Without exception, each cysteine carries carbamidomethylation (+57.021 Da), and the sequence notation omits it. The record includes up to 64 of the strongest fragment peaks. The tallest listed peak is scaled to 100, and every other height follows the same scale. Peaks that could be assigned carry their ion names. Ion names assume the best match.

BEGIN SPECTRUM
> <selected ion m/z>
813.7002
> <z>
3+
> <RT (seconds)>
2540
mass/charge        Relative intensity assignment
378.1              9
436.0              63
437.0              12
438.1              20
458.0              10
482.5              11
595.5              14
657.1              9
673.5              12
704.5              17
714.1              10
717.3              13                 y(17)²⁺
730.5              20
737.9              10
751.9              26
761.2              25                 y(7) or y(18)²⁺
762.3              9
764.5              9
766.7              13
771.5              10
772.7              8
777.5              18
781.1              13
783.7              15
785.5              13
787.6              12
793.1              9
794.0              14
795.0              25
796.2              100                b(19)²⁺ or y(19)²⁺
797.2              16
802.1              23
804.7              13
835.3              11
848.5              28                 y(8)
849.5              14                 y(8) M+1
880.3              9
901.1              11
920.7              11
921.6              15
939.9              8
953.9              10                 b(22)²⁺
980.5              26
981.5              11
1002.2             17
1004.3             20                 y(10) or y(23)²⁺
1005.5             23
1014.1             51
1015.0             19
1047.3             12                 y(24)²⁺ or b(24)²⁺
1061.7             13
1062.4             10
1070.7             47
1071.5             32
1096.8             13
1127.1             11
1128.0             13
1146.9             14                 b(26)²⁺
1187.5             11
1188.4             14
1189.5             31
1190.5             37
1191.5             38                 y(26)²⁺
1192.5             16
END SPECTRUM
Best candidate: GCQSGPCTASGGGGGGSGVSVESVVTK
Conf.: 0.60
Competing matches: none in contention

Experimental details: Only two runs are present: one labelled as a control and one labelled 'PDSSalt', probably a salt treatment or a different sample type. The sample was digested using trypsin. Fragmentation type: CID. Fragment tolerance: 0.5 m/z.